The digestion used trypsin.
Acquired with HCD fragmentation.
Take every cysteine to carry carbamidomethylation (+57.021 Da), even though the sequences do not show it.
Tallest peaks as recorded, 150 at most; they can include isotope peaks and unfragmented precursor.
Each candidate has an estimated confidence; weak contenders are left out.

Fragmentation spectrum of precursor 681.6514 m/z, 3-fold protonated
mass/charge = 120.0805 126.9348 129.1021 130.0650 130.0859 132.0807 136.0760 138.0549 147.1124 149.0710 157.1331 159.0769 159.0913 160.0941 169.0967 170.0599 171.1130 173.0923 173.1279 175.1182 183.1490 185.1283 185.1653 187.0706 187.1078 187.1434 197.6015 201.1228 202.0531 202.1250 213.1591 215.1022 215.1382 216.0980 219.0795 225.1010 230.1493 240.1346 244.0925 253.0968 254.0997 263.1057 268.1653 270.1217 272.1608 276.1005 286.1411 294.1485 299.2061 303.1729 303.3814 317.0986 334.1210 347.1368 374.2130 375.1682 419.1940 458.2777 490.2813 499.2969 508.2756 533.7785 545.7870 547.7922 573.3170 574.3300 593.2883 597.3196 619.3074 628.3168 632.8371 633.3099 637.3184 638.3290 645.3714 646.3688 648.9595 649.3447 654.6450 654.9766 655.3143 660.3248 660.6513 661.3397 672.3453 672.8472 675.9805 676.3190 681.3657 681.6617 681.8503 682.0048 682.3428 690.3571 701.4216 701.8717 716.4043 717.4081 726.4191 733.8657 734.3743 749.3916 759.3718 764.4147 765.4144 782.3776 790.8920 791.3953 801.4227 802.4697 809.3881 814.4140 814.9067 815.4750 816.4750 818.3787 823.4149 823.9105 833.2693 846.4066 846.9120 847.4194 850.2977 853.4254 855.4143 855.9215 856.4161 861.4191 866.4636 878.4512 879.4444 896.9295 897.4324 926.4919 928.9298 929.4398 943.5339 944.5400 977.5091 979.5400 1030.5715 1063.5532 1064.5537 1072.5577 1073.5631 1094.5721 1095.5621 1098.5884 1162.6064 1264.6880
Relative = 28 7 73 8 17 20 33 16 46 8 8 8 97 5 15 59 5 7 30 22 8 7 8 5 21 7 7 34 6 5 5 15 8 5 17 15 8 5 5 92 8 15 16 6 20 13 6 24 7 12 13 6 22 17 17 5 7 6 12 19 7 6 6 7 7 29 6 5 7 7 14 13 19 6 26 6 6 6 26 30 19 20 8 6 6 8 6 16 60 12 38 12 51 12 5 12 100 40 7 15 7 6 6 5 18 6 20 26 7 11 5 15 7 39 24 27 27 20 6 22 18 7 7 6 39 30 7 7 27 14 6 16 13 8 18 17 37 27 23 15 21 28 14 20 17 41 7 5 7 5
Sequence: WM[+15.9949]ENSDAVDLTKETLM[+15.9949]K (confident, 99%)
Chemical formula: C86H139N21O32S2 | Precursor error: -0.6 ppm | Explained intensity: 34% | Bonds covered: 15 of 16 | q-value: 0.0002 | Neutral mass: 2041.932 Da | Order not fixed by the main ion series: T14-L15
Peak identities: 129.1021 y1-H2O, 130.0859 y1-NH3, 147.1124 y1, 159.0913 imm W, 160.0941 imm W M+1, 230.1493 y2-CH4SO, 270.1217 b2-CH4SO, 286.1411 internal-DAV, 294.1485 y2, 334.1210 b2, 374.2130 y6-H2O 2+, 458.2777 y8-CH4SO 2+, 490.2813 y8 2+, 508.2756 y4, 547.7922 y9 2+, 597.3196 y10 2+, 619.3074 y5-H2O, 632.8371 y11 2+, 637.3184 y5, 675.9805 precursor-NH3 3+, 690.3571 y12 2+, 701.4216 y6-CH4SO, 701.8717 y13-CH4SO 2+, 733.8657 y13 2+, 765.4144 y6, 782.3776 y14-NH3 2+, 790.8920 y14 2+, 791.3953 y14 2+ M+1, 823.4149 y15-CH4SO 2+, 823.9105 y15-CH4SO 2+ M+1, 833.2693 b7-NH3, 846.4066 y15-H2O 2+, 846.9120 y15-H2O 2+ M+1, 847.4194 y15-H2O 2+ M+2, 850.2977 b7, 855.4143 y15 2+, 855.9215 y15 2+ M+1, 856.4161 y15 2+ M+2, 866.4636 y7, 896.9295 y16-CH4SO 2+, 897.4324 y16-CH4SO 2+ M+1, 928.9298 y16 2+, 929.4398 y16 2+ M+1, 979.5400 y8, 1030.5715 y9-CH4SO, 1094.5721 y9, 1264.6880 y11